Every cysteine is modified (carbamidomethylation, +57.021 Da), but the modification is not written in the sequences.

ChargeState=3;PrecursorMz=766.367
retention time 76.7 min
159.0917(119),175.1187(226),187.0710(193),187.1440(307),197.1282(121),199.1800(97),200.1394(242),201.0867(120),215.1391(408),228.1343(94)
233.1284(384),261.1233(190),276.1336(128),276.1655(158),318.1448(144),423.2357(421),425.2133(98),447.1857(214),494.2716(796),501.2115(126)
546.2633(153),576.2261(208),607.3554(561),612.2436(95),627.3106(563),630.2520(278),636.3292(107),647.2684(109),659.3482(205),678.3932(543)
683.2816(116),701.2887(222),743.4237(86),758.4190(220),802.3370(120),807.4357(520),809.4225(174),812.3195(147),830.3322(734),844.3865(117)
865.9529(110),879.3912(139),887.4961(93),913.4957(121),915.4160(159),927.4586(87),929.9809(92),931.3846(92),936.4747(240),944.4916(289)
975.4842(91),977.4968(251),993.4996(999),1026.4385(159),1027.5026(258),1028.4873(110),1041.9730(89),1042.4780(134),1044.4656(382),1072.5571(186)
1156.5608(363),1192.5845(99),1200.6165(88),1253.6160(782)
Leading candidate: ITPGTGGMEAEPYGEEALAFTR
P(correct): 0.99
Modifications: none
Elemental formula: C100H153N25O35S
Calculated mass: 2296.0682 Da
Explained intensity: 63%
Backbone bonds with an ion: 14 of 21
Measured neutral mass: 2296.079 Da
Assignments:
m/z 993.4996: y9
m/z 494.2716: y4
m/z 1253.6160: y11
m/z 627.3106: y11++
m/z 607.3554: y5
m/z 678.3932: y6
m/z 807.4357: y7
m/z 423.2357: y3
m/z 215.1391: b2
m/z 233.1284: internal PY-CO
m/z 1044.4656: b11
m/z 1156.5608: y10
m/z 187.1440: a2
m/z 936.4747: y8
m/z 175.1187: y1
m/z 447.1857: internal EPYG
m/z 576.2261: internal PYGEE
m/z 187.0710: internal GE
m/z 261.1233: internal PY
m/z 915.4160: b10
m/z 276.1655: y2
m/z 318.1448: internal PYG
m/z 1042.4780: y20++ isotope
m/z 501.2115: internal PGTGGM
m/z 197.1282: b2-H2O
m/z 201.0867: internal EA
m/z 844.3865: b9
m/z 647.2684: internal PYGEEA
m/z 975.4842: y9-H2O
m/z 1041.9730: y20++

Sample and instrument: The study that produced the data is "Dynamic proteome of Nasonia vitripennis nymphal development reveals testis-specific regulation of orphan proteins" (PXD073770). This sample is of Nasonia vitripennis origin. The sample was digested using trypsin. The instrument in this experiment was Q Exactive HF.